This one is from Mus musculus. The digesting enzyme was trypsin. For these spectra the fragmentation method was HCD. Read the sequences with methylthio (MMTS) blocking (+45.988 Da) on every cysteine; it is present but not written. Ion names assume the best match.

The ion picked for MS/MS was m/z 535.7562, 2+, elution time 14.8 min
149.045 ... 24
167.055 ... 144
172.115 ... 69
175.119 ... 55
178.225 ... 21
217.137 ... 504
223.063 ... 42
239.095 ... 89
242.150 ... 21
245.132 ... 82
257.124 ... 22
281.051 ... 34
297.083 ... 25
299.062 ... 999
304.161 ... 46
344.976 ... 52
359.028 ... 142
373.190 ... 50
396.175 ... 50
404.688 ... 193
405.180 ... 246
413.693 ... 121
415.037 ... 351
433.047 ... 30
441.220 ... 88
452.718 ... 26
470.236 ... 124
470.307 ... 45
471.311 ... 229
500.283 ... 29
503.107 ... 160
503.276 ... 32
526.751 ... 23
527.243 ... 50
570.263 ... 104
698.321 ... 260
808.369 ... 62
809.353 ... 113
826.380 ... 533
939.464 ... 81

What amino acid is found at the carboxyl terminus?
The residue is arginine (R).

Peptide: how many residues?
Its length is 8 residues.

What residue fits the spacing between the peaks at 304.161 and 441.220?
The spacing comes out at 137.059. That corresponds to histidine (H), residue mass 137.059.

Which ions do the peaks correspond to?
y1 +R at 175.119, y2 +E at 304.161, y3 +H at 441.220, y4 +E at 570.263, y5 +Q at 698.321, y6 +Q at 826.380, y6++ at 413.693, y7 +I at 939.464, y7++ at 470.236, b2 +MI at 245.132, b3 +Q at 373.190, y6-H2O at 808.369, y6-NH3 at 809.353, y6-H2O++ at 404.688, y6-NH3++ at 405.180, a2 at 217.137, p-H2O++ at 526.751, p-NH3++ at 527.243, internal IQ at 242.150, internal QQ at 257.124

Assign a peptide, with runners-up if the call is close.
#1 MIQQEHER (99%)